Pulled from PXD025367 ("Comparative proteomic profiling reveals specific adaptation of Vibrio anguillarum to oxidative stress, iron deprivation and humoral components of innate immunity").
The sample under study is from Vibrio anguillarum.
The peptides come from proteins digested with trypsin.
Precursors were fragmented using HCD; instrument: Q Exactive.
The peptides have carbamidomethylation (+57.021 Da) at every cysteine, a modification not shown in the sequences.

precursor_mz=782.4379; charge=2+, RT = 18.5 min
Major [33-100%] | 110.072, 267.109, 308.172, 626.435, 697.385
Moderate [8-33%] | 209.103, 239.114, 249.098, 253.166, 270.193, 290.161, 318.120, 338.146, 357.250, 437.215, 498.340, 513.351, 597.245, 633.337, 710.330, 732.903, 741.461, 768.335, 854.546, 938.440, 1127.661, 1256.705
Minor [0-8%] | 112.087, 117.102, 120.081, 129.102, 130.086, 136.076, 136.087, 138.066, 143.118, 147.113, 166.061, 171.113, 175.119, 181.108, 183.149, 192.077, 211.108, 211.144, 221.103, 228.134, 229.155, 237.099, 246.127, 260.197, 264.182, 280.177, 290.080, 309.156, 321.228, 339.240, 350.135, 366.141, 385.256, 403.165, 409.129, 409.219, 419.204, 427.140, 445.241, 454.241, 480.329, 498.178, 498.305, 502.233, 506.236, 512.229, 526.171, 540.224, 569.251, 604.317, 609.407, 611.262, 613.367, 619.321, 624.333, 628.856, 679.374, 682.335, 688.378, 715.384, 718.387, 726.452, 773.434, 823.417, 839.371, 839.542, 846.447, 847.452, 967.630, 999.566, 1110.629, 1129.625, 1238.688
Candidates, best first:
1. VAHECIIDIRPLK (99%)
Chemical formula: C69H118N20O19S | Explained intensity: 79% | Cleavages seen: 12 of 12 | Source protein: Glycine dehydrogenase (decarboxylating) (gcvP, A0AAW4AYF6) | Residues whose order the peaks leave open: none
Assignments: y1 +K = 147.11; y2 +L = 260.20; y3 +P = 357.25; y4 +R = 513.35; y5 +I = 626.44; y6 +D = 741.46; y7 +I = 854.55; y8 +I = 967.63; y9 +C = 1127.66; y10 +E = 1256.71; y10^2 = 628.86; y11^2 +H = 697.39; y12^2 +A = 732.90; b2 +VA = 171.11; b3 +H = 308.17; b4 +E = 437.22; b5 +C = 597.25; b6 +I = 710.33; b7 +I = 823.42; b8 +D = 938.44; b10^2 +IR = 604.32; y1-H2O = 129.10; y1-NH3 = 130.09; y3-H2O = 339.24; y5-NH3 = 609.41; y9-NH3 = 1110.63; y10-H2O = 1238.69; y11-H2O^2 = 688.38; b3-H2O = 290.16; b4-H2O = 419.20; a2 = 143.12; a3 = 280.18; a4 = 409.22; a5 = 569.25; a6 = 682.34; p-H2O^2 = 773.43; internal-AH-CO = 181.11; internal-PL-CO = 183.15; internal-AH = 209.10; internal-PL = 211.14; internal-HE-CO = 239.11; internal-HE-H2O = 249.10; internal-HE = 267.11; internal-IR = 270.19; internal-EC = 290.08; internal-AHE = 338.15; internal-ECI = 403.17; internal-HEC-H2O = 409.13; internal-HEC = 427.14; internal-IRPL = 480.33; internal-AHEC = 498.18; internal-IDIR = 498.31; internal-CIID = 502.23; internal-HECI = 540.22; imm. H = 110.07; imm. R-NH3 = 112.09